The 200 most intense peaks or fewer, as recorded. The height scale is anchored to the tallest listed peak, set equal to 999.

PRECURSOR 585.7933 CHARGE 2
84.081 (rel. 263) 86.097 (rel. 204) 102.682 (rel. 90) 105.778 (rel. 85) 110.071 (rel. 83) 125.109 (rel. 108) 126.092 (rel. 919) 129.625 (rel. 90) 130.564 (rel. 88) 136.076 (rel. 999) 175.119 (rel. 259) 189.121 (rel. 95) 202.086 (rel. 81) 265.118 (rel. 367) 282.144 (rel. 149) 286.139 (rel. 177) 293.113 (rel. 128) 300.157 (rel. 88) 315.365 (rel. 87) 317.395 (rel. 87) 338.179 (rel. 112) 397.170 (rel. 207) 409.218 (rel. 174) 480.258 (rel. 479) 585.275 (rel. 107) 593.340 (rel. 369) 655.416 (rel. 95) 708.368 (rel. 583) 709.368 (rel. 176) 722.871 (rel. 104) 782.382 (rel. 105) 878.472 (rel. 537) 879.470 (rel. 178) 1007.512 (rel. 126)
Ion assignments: [(175.119, "y1"), (338.179, "y2"), (409.218, "y3"), (480.258, "y4"), (593.340, "y5"), (708.368, "y6"), (878.472, "y7"), (1007.512, "y8"), (293.113, "b2"), (265.118, "a2"), (282.144, "internal EK(ac)-H2O"), (286.139, "internal K(ac)D"), (300.157, "internal EK(ac)"), (86.097, "L/I immonium"), (126.092, "K(ac)-NH3 immonium"), (136.076, "Y immonium"), (709.368, "y6 M+1"), (879.470, "y7 M+1")]
First choice: YEK(ac)DIAAYR
Conf.: confident, 99%
PTMs: acetylation on K3; Formula: C53H79N13O17; Cleavages seen: 8 of 8; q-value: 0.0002; Residues whose order the peaks leave open: none

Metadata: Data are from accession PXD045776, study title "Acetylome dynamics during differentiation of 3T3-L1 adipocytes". The sample material stems from Mus musculus. Sample details: strain: 3T3-L1; material: differentiating adipocyte cells; extract: acetyl-lysine peptide immunoaffinity enrichment. Proteins were proteolysed with trypsin. Tandem mass spectra were obtained on Q Exactive HF.